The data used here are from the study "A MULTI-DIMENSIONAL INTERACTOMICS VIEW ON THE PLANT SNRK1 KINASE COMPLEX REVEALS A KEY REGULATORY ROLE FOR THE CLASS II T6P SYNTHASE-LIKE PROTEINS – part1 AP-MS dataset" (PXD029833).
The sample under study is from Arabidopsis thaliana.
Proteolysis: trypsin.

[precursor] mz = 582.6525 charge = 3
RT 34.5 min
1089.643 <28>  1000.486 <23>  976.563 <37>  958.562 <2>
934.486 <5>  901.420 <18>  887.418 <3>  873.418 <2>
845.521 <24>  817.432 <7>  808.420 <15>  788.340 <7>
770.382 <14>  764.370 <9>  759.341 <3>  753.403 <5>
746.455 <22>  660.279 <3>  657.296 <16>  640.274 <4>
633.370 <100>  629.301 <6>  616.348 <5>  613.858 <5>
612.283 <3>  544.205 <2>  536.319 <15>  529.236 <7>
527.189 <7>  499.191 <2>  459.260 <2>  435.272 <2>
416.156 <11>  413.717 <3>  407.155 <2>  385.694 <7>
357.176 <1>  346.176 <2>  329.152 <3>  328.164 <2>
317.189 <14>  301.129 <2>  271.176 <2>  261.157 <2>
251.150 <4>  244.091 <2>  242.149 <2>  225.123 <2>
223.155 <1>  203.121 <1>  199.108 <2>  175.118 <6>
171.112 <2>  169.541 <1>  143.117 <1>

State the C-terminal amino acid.
R = arginine.

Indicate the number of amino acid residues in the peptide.
A total of 14 residues.

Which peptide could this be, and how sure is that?
IQDYHLMVLPTFLR (prob. 99%)

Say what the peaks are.
171.112: internal PT-CO, 175.118: y1+, 199.108: internal PT, 223.155: internal HL-CO, 225.123: b2-NH3+, 242.149: b2+, 244.091: internal QD, 251.150: internal HL, 261.157: internal FL, 271.176: y2-NH3+, 301.129: internal YH, 317.189: y5++, 328.164: internal PTF-H2O, 329.152: b5++, 346.176: internal PTF, 357.176: b3+, 385.694: b6++, 407.155: internal QDY, 416.156: internal DYH, 435.272: y3+, 459.260: internal LPTF, 529.236: internal DYHL, 536.319: y4+, 613.858: y10++, 616.348: y5-NH3+, 629.301: a5+, 633.370: y5+, 640.274: b5-NH3+, 657.296: b5+, 746.455: y6+, 770.382: b6+, 808.420: y13-NH3++, 845.521: y7+, 901.420: b7+, 976.563: y8+, 1000.486: b8+, 1089.643: y9+